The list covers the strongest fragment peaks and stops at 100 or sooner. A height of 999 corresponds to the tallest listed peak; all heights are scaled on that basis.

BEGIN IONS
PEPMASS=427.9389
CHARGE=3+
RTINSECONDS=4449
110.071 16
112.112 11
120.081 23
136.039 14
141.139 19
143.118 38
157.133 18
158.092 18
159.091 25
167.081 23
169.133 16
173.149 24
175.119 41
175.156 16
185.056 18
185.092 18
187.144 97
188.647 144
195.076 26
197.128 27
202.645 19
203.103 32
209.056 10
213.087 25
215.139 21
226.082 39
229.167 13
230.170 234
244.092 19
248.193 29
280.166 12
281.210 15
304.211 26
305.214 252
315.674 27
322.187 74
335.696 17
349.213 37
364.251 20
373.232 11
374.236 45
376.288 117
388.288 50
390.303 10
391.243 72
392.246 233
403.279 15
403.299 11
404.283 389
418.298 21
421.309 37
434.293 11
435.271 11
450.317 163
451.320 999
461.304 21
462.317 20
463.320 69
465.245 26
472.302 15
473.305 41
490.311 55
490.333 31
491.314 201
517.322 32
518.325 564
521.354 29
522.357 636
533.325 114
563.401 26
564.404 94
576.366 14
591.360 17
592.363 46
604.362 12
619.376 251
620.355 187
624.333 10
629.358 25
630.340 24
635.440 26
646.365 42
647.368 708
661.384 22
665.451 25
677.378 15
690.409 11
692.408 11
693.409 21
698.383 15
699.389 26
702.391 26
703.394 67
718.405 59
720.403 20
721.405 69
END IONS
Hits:
  [TMTpro]-VEAGGLK[TMTpro] [high]
Molecular formula: C45[13C]14H102N10[15N]4O16
Calculated monoisotopic mass: 1280.7949 Da
Precursor mass error: -0.0 ppm
Matched intensity: 28%
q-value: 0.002
Taxon: Homo sapiens
Precursor neutral mass: 1280.795 Da
Order not shown by the fragments: none
Marked peaks: 451.320 -> y1, 404.283 -> b1, 305.214 -> cleaved tag, 376.288 -> a1, 533.325 -> b2, 564.404 -> y2, 718.405 -> b5, 661.384 -> b4, 576.366 -> a3, 604.362 -> b3, 434.293 -> y1-NH3, 690.409 -> a5

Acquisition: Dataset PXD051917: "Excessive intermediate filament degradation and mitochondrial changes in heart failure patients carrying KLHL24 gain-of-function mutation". This sample is of Homo sapiens origin. The study asks how a gain-of-function mutation in the ubiquitin ligase adaptor KLHL24 causes heart failure. It compares patient-derived induced pluripotent stem cell cardiomyocytes carrying the mutation with gene-repaired isogenic controls by TMT proteomics, and patient left ventricle tissue with control tissue by label-free proteomics. Cardiomyocytes were lysed in SDS, reduced, alkylated, digested with trypsin, labelled with TMTpro, pooled and split into 20 high-pH fractions. FFPE heart tissue was digested label-free. Both were run on nanoLC C18 with Orbitrap Exploris 480 DDA. Enzymatic digestion was performed using trypsin. Mass spectrometer Orbitrap Exploris 480, fragmentation HCD.